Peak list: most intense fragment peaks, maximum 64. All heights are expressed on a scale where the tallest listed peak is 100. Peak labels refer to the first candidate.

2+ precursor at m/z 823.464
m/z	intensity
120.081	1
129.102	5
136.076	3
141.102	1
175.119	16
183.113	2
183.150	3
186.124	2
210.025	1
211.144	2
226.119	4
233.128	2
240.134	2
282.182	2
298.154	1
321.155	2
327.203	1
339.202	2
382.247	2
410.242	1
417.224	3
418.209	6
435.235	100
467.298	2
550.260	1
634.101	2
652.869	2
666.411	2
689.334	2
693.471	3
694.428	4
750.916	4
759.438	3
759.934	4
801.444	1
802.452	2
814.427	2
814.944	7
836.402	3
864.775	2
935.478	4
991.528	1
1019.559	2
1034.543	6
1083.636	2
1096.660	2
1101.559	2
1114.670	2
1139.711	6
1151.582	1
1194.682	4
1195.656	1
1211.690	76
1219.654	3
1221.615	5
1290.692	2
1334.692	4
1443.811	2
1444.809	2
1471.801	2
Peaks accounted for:
175.119 y1
435.235 y3
550.260 y4
759.438 y12^2
226.119 b3
339.202 b4
410.242 b5
694.428 b7
1096.660 b10
1211.690 b11
1471.801 b13
321.155 y2-17
417.224 y3-18
418.209 y3-17
689.334 y5-17
836.402 y6-17
935.478 y7-17
1034.543 y8-17
1219.654 y9-17
1290.692 y10-17
750.916 y12-17^2
1194.682 b11-17
382.247 a5
1443.811 a13
814.944 precursor-17^2
183.150 internal PL-28
211.144 internal PL
282.182 internal APL
467.298 internal PLAK(+57.02)
120.081 immonium F
136.076 immonium Y
759.934 y12^2 iso1
1444.809 a13 iso1
Suggested sequence: GAPLAK(+57.02)VVFRDPYR, 0.75
Measured neutral mass: 1644.913 Da

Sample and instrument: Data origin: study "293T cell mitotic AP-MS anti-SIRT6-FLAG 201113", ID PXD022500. This one is from Homo sapiens. Experimental condition: strain: HEK293T; material: cells; treatment: paclitaxel (mitotic arrest); time: mitosis; medium: DMEM with 10% fetal bovine serum; extract: anti-FLAG immunoprecipitation, in-gel digest. The enzyme used for digestion was trypsin. Run on Q Exactive HF, fragmented with HCD.